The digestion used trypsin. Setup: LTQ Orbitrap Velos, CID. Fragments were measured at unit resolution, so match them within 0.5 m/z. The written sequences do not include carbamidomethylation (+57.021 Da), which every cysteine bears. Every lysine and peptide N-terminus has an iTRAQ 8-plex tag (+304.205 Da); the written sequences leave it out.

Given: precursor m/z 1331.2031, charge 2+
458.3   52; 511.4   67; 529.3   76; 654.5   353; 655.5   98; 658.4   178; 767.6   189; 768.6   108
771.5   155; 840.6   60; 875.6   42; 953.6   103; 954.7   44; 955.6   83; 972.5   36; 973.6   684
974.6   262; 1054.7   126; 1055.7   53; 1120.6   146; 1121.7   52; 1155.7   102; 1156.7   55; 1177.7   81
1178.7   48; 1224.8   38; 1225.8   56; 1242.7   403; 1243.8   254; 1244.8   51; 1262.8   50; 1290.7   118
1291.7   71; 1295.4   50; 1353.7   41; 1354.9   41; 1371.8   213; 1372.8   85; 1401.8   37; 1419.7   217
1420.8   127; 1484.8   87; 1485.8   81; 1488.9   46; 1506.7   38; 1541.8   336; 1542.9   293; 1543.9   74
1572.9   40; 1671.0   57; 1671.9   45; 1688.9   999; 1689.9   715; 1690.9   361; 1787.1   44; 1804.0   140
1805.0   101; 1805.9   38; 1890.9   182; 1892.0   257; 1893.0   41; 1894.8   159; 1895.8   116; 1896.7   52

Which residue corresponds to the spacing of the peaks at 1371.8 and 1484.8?
The gap equals 113.0 and corresponds to leucine or isoleucine (L/I), which has a residue mass of 113.1.

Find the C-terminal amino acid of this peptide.
Arginine (R).

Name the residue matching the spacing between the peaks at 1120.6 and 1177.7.
The observed gap, 57.1, agrees with the residue mass of glycine (G), 57.0.

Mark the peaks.
458.3: y(4), 511.4: b(2)-H2O, 529.3: b(2), 654.5: y(6), 655.5: y(6) isotope, 658.4: b(3), 767.6: y(7), 768.6: y(7) isotope, 771.5: b(4), 840.6: b(5)-H2O, 953.6: y(9), 954.7: y(9) isotope, 955.6: b(6)-H2O, 973.6: b(6), 974.6: b(6) isotope, 1054.7: y(10), 1055.7: y(10) isotope, 1120.6: b(7), 1121.7: b(7) isotope, 1155.7: y(11), 1156.7: y(11) isotope, 1177.7: b(8), 1178.7: b(8) isotope, 1224.8: y(12)-H2O, 1225.8: y(12)-NH3, 1242.7: y(12), 1243.8: y(12) isotope, 1262.8: a(9), 1290.7: b(9), 1291.7: b(9) isotope, 1353.7: y(13)-H2O, 1371.8: y(13), 1372.8: y(13) isotope, 1401.8: b(10)-H2O, 1419.7: b(10), 1420.8: b(10) isotope, 1484.8: y(14), 1485.8: y(14) isotope, 1488.9: b(11)-H2O, 1506.7: b(11), 1541.8: y(15), 1542.9: y(15) isotope, 1671.0: y(16)-H2O, 1688.9: y(16), 1689.9: y(16) isotope, 1787.1: y(17)-NH3, 1804.0: y(17), 1805.0: y(17) isotope, 1890.9: y(18), 1892.0: y(18) isotope, 1894.8: b(15), 1895.8: b(15) isotope

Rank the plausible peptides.
SHELSDFGLESTTGEIPVVAIR (confident, 99%)

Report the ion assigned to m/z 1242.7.
The peak at m/z 1242.7 comes from y(12), that is, the last 12 residues (STTGEIPVVAIR), charge 1+.